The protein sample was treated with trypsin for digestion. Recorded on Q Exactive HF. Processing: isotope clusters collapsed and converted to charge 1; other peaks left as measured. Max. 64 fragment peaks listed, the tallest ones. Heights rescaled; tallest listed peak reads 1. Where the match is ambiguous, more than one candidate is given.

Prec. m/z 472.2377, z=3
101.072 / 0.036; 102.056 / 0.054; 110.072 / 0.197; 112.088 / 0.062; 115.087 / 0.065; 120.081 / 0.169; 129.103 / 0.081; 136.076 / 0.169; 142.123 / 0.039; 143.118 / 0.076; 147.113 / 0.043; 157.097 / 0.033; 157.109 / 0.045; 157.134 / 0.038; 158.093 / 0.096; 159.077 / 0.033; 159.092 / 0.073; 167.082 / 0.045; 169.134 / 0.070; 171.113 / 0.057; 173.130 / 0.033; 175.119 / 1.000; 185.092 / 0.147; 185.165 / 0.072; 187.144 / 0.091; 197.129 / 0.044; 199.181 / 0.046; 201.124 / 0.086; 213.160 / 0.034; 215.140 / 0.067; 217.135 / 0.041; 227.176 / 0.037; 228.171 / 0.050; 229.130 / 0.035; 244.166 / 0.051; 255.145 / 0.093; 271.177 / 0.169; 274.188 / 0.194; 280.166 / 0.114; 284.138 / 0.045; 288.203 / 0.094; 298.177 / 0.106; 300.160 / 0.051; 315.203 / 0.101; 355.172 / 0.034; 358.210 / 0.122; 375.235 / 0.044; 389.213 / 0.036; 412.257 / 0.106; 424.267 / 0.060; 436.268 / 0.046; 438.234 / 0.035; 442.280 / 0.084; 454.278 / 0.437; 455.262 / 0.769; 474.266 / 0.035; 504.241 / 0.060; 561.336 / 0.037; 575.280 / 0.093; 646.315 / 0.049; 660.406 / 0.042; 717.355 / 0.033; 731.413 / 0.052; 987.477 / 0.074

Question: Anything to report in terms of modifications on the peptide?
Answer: No, nothing to report.

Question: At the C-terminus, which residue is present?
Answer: R, arginine.

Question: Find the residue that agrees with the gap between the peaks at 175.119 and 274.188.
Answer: Observed 99.069, residue mass 99.068, matched to valine (V).

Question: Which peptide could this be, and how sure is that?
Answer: ITPWAEAAADDVR, very high

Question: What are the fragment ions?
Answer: {"y1": 175.119, "y2": 274.188, "y3": 389.213, "y4": 504.241, "y5": 575.280, "y6": 646.315, "y7": 717.355, "b2": 215.140, "y1-H2O": 157.109, "y1-NH3": 158.093, "b2-H2O": 197.129, "a2": 187.144, "immonium E": 102.056, "immonium R-NH3": 112.088, "immonium W": 159.092}

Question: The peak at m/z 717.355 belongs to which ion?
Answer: m/z 717.355 represents y7, namely the last 7 residues (AAADDVR), charge 1+.

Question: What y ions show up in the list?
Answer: y1, y2, y3, y4, y5, y6 and y7.

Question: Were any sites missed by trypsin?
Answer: It has none.

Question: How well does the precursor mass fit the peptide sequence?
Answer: Error +1.7 ppm vs. calculated m/z 472.2369.